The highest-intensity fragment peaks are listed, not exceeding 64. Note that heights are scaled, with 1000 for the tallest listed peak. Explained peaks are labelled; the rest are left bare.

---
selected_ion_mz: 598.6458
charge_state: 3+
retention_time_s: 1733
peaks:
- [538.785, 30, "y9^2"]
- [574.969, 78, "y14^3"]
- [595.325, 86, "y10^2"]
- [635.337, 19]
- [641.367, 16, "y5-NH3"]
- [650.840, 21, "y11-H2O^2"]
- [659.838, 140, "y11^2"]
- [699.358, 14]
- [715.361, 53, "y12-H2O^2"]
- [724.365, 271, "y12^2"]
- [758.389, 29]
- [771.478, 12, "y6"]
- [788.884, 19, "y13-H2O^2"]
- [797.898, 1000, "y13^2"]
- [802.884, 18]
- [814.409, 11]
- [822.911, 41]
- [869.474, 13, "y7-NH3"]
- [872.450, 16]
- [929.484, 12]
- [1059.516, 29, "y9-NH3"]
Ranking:
1) AKFEELCSDLLDRVR	90%
Elemental formula: C77H128N22O25S | Backbone bonds with an ion: 7 of 14 | Precursor neutral mass: 1792.916 Da

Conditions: Source species: Arabidopsis thaliana. Strep-Tactin XT affinity purification, SDS-PAGE, 6 gel slices per lane, in-gel trypsin digestion, nanoLC C18 100 min gradient, Q Exactive data-dependent MS/MS. Conditions of this sample: material: rosette leaf, StrepTactin affinity eluate. Protein digestion was performed with trypsin. Spectra from Q Exactive.